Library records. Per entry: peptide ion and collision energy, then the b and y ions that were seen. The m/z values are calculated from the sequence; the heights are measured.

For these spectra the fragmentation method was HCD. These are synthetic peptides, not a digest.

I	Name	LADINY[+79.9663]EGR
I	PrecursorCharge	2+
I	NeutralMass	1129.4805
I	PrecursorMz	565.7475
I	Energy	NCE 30
ProductMz    Abundance    Ion
======================================
175.119      70           y1
185.128      320          b2
232.140      120          y2
300.155      559          b3
359.631      30           y5++
361.183      100          y3
413.239      20           b4
416.173      80           y6++
473.687      10           y7++
509.206      20           y8++
604.213      260          y4
718.256      999          y5
831.340      400          y6
946.367      969          y7
1017.404     370          y8
$$$$

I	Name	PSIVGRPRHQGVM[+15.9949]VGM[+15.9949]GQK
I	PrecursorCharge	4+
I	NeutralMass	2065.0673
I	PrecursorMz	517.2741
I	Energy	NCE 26
ProductMz    Abundance    Ion
======================================
147.113      90           y1
185.092      140          b2
268.628      10           y5++
275.171      10           y2
298.176      20           b3
305.687      30           b6++
332.193      30           y3
391.680      40           y7++
395.892      30           b11+++
428.914      170          b12+++
477.926      430          b13+++
479.228      30           y4
500.794      30           b9++
510.949      120          b14+++
529.956      120          b15+++
536.250      140          y5
557.284      60           y15+++
578.968      40           b16+++
590.307      170          y16+++
593.334      70           b11++
597.975      40           b17+++
628.001      480          y17+++
635.318      110          y6
642.868      110          b12++
657.012      999          y18+++
716.385      80           b13++
728.861      20           y13++
782.354      40           y7
794.430      40           b15++
896.459      20           b17++
$$$$

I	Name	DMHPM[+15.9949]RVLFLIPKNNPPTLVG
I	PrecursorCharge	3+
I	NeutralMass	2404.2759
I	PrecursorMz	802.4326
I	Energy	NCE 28
ProductMz    Abundance    Ion
======================================
175.108      266          y2
288.192      33           y3
384.134      400          b3
442.199      67           b7++
486.292      100          y5
498.741      200          b8++
518.793      100          y10++
572.276      433          b9++
583.345      333          y6
628.818      999          b10++
685.360      766          b11++
697.388      67           y7
911.976      200          b15++
960.503      67           b16++
1011.582     133          y18++
1036.579     400          y10
1059.553     133          b18++
1116.095     100          b19++
1143.544     67           b9
1256.628     100          b10
1369.712     166          b11
$$$$